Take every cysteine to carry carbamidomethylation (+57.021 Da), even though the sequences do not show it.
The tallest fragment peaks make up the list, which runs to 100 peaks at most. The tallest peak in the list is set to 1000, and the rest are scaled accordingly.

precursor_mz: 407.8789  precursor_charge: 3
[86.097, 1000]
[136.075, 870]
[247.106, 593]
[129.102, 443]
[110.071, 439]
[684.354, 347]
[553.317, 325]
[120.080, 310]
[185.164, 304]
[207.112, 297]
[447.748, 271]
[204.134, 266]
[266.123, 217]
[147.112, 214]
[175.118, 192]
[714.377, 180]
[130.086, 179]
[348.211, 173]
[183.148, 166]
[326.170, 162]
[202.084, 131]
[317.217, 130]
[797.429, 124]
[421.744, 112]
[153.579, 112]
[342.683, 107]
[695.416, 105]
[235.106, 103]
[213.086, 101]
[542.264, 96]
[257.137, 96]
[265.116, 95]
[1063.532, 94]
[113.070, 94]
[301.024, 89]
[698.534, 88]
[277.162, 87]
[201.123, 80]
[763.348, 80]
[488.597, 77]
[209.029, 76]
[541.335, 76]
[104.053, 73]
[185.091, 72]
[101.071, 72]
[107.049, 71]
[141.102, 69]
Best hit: EYSFHQILGK (confidence 99%)
Modified residues: none
Calculated monoisotopic mass: 1220.6190 Da
Mass error: -3.4 ppm
Matched intensity: 54%
Cleavages seen: 5 of 9
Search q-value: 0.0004
Source protein: Transcriptional regulatory protein ZraR (zraR, A0A0K2GHG5)
Location: 142-151
Precursor neutral mass: 1220.615 Da
Explained peaks:
  86.097 imm(L/I)
  136.075 imm(Y)
  129.102 y1-H2O
  110.071 imm(H)
  120.080 imm(F)
  207.112 int. SF-CO
  204.134 y2
  266.123 int. HQ
  147.112 y1
  130.086 y1-NH3
  348.211 y6++
  317.217 y3
  421.744 y7++
  695.416 y6
  235.106 int. SF
  265.116 a2
  541.335 y5-NH3
  101.071 imm(Q)

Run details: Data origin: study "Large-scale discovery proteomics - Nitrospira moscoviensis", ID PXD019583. The sample was sourced from Nitrospira moscoviensis. The sample was digested using trypsin. MS instrument: Q Exactive.